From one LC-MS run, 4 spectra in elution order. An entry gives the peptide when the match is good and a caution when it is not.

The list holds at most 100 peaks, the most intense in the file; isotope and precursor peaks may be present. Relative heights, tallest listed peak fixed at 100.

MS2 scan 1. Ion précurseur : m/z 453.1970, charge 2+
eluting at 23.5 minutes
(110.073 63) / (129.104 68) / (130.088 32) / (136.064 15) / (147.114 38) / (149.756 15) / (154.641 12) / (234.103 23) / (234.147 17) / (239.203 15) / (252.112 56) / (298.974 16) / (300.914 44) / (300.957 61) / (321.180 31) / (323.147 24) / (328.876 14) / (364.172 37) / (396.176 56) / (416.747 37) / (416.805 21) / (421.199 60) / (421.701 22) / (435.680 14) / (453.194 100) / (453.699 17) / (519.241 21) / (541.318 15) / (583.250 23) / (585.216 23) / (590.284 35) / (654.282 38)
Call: GGHAM(+15.99)DSSK [0.99]
Organism: Leuconostoc gelidum | Precursor neutral mass: 904.379 Da
Ion assignments: 147.114 is y1+ | 234.147 is y2+ | 321.180 is y3+ | 583.250 is y5+ | 654.282 is y6+ | 396.176 is y7++ | 252.112 is b3+ | 323.147 is b4+ | 585.216 is b6+ | 129.104 is y1-H2O+ | 130.088 is y1-NH3+ | 590.284 is y6-CH4SO+ | 234.103 is b3-H2O+ | 421.199 is precursor-CH4SO++ | 453.194 is precursor++ | 110.073 is imm(H) | 421.701 is precursor-CH4SO++ M+1 | 453.699 is precursor++ M+1

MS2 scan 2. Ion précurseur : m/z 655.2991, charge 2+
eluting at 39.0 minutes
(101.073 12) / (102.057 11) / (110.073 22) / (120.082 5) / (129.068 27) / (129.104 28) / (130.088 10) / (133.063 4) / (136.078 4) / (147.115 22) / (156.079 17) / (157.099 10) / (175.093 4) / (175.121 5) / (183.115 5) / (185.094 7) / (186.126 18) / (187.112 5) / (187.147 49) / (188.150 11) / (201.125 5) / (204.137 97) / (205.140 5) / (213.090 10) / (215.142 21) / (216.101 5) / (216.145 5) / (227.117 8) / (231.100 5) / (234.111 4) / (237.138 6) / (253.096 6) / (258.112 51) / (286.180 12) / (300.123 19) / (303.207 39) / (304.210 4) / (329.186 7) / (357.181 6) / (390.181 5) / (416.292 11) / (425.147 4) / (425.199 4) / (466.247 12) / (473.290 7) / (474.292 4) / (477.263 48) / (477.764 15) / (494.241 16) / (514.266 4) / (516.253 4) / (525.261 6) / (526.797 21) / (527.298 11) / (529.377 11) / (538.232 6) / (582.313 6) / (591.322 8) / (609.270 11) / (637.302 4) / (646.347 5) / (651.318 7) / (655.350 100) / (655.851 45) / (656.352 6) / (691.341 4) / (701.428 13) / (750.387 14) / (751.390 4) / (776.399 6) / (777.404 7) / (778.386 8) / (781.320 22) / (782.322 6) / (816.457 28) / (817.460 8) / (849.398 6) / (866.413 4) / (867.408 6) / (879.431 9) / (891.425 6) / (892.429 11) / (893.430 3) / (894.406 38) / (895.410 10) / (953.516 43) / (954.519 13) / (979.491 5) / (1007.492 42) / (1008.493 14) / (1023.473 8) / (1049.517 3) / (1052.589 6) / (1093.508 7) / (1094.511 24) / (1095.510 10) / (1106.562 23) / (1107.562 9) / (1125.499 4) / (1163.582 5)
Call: SPDMTSTSLYAH [0.90]
Organism: Leuconostoc gasicomitatum | Precursor neutral mass: 1308.584 Da
Ion assignments: 156.079 is y1+ | 227.117 is y2+ | 390.181 is y3+ | 691.341 is y6+ | 778.386 is y7+ | 879.431 is y8+ | 1125.499 is y10+ | 185.094 is b2+ | 300.123 is b3+ | 157.099 is a2+ | 110.073 is imm(H) | 136.078 is imm(Y)

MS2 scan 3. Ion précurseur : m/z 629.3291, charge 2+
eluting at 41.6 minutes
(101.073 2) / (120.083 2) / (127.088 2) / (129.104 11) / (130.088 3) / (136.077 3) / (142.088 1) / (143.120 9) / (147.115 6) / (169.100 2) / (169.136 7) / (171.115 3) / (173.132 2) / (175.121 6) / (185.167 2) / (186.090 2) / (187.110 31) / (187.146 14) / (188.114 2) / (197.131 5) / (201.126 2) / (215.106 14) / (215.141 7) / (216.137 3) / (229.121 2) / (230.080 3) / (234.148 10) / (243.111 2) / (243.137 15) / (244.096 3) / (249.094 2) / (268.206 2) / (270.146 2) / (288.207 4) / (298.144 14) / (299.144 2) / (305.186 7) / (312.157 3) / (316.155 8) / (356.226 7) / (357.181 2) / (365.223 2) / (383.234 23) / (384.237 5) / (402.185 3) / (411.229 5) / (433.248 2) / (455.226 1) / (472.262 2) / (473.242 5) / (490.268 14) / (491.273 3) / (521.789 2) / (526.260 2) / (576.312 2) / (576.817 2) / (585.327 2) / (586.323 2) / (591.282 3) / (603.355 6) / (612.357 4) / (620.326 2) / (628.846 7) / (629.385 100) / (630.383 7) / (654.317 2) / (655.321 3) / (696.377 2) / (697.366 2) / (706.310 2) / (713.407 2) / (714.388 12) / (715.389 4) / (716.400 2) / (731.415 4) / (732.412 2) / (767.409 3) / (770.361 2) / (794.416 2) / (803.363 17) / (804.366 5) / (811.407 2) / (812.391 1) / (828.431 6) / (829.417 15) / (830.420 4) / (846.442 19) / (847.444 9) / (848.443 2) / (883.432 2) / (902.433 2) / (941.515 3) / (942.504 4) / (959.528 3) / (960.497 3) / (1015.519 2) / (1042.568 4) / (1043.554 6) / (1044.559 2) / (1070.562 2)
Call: not identified
Precursor neutral mass: 1256.644 Da

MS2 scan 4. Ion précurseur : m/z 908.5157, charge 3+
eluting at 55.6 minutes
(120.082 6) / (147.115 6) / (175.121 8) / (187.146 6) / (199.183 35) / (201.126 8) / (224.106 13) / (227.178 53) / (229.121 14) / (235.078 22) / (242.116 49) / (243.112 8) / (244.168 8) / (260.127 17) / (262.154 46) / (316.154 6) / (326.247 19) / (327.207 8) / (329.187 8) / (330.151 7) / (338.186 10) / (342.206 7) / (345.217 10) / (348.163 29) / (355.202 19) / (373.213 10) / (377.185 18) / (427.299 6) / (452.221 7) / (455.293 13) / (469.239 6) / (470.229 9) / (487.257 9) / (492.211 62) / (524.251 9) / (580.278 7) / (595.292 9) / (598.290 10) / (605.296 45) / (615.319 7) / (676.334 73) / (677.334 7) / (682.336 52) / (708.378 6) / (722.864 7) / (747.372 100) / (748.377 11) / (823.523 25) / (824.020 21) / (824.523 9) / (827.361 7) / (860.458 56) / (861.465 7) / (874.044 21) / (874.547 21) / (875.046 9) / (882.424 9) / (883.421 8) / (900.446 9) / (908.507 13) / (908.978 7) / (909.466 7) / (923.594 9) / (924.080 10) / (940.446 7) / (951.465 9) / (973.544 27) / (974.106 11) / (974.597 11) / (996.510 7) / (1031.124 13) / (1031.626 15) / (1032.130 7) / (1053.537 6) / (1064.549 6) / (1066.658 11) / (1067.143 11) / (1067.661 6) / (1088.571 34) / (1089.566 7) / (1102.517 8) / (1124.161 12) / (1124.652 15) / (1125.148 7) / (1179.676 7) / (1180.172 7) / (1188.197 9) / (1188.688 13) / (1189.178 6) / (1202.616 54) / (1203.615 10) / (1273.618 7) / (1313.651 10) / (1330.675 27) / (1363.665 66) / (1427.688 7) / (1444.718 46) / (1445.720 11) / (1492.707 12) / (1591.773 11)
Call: M(+15.99)SIQDANTVTPQQLINIRPVVAAVK selected as M+1 [0.90]
Precursor neutral mass: 2722.525 Da (M+1 peak)
Ion assignments: 147.115 is y1+ | 244.168 is y5++ | 823.523 is y15++ | 874.044 is y16++ | 974.106 is y18++ | 1031.124 is y19++ | 1124.161 is y21++ | 1188.197 is y22++ | 235.078 is b2+ | 348.163 is b3+ | 1179.676 is y22-NH3++ | 330.151 is b3-H2O+ | 598.290 is b6-CH4SO+ | 824.020 is y15++ M+1 | 824.523 is y15++ M+2 | 874.547 is y16++ M+1 | 875.046 is y16++ M+2 | 1031.626 is y19++ M+1 | 1032.130 is y19++ M+2 | 1180.172 is y22-NH3++ M+1 | 1188.688 is y22++ M+1

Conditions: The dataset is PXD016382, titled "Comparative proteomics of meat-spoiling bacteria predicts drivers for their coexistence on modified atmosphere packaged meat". Recorded for this sample: material: bacterial cells; medium: meat simulation medium; time: exponential growth phase. Enzyme used for proteolysis: trypsin. MS instrument: Q Exactive HF-X | fragmentation: HCD.